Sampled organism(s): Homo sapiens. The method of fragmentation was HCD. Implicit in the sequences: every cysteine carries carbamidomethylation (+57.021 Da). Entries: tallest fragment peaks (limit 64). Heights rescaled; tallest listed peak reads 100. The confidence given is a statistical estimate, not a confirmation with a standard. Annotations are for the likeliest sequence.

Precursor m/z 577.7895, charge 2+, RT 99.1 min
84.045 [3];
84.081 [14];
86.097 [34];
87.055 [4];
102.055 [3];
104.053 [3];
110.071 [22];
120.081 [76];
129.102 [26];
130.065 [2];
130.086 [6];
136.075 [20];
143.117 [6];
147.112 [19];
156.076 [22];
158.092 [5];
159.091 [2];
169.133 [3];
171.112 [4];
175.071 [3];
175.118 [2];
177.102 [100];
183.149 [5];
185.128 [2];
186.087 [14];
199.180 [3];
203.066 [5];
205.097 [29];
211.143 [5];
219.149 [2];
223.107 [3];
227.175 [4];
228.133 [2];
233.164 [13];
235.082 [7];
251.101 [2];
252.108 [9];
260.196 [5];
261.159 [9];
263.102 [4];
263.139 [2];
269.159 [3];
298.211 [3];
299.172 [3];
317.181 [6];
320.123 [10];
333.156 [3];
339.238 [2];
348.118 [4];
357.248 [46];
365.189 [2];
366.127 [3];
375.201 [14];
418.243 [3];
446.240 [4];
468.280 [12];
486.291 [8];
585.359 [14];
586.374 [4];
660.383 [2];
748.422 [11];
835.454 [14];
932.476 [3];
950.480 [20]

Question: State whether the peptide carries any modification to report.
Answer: No, there is none to report.

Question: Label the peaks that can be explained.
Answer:
y1: 147.112
y2: 260.196
y3: 357.248
y4: 486.291
y5: 585.359
y6: 748.422
y7: 835.454
y8: 950.480
b2: 205.097
b3: 320.123
y1-H2O: 129.102
y1-NH3: 130.086
y3-H2O: 339.238
y4-H2O: 468.280
y8-H2O: 932.476
a2: 177.102
DS-CO internal: 175.071
PL-CO internal: 183.149
DS internal: 203.066
PL internal: 211.143
SY-CO internal: 223.107
SY internal: 251.101
FD internal: 263.102
YV internal: 263.139
DSY-H2O internal: 348.118
DSY internal: 366.127
imm E-H2O: 84.045
imm K-NH3: 84.081
imm L/I: 86.097
imm E: 102.055
imm F: 120.081
imm Y: 136.075

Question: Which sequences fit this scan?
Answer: GFDSYVEPLK
Confidence: high
Close rivals: -

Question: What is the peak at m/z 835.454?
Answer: m/z 835.454 is labelled y7, which refers to the last 7 residues (SYVEPLK), charge 1+.